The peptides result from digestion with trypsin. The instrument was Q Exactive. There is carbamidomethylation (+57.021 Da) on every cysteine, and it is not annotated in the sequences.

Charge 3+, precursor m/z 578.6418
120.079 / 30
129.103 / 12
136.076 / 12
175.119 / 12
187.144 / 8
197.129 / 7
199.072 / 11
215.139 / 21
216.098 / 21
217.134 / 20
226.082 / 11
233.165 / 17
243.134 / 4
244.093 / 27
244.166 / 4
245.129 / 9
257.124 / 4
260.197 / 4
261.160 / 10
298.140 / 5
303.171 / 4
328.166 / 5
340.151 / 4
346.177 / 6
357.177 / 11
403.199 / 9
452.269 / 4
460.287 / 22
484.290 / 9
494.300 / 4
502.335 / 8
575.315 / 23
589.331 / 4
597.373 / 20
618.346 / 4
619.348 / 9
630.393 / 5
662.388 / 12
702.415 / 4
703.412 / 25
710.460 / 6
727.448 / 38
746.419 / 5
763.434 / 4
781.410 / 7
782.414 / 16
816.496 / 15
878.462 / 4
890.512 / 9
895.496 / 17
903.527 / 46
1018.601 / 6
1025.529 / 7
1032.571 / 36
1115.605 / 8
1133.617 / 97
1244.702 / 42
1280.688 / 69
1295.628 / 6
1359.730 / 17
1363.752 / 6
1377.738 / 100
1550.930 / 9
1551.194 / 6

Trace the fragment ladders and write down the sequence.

Precursor (3+) at m/z 578.6418: neutral mass 1732.904 Da.

y fragments, read from the C-terminus, starting with one water and one proton (19.018):
y1 175.119: +156.101 = R
y? 460.287: +285.168 = an unresolved gap
y? 575.315: +115.028 = D
y? 703.412: +128.097 = K
y? 816.496: +113.084 = L/I
y? 903.527: +87.031 = S
y? 1032.571: +129.044 = E
y? 1133.617: +101.046 = T
y? 1280.688: +147.071 = F
y? 1377.738: +97.050 = P
Delta (MH+ - last y): 356.17 = an unresolved gap

b ions, from the N-terminus, starting at a proton (1.007):
b2 244.093: +243.086 = a gap that could be D + Q, or E + N, or G + W
b3 357.177: +113.084 = L/I

Combined: <gap 243.086>LPFTESLKD<gap 285.168>R. These steps give only the mass of each gap. Mass does not tell L from I, so L stands for either.

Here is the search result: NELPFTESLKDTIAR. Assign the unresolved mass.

243.086 = NE (calculated 243.086)
285.168 = TIA (calculated 285.169)
The peptide's calculated mass is 1732.900 Da.

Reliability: 99%
Explained peaks: 120.079 -> imm. F; 175.119 -> y1; 187.144 -> internal TI-CO; 197.129 -> internal TI-H2O; 215.139 -> internal TI; 216.098 -> a2; 217.134 -> internal PF-CO; 226.082 -> b2-H2O; 243.134 -> internal EL; 244.093 -> b2; 245.129 -> internal PF; 328.166 -> internal PFT-H2O; 340.151 -> b3-NH3; 346.177 -> internal PFT; 357.177 -> b3; 452.269 -> y8²⁺; 460.287 -> y4; 575.315 -> y5; 703.412 -> y6; 816.496 -> y7; 903.527 -> y8; 1032.571 -> y9; 1115.605 -> y10-H2O; 1133.617 -> y10; 1280.688 -> y11; 1359.730 -> y12-H2O; 1377.738 -> y12
Another precursor seems to contribute: KAGVQIIFDTPAYAIK [z=3] - 260.197 -> y2; 484.290 -> b5; 494.300 -> y4; 597.373 -> b6; 662.388 -> y6; 710.460 -> b7; 763.434 -> y7; 878.462 -> y8; 1025.529 -> y9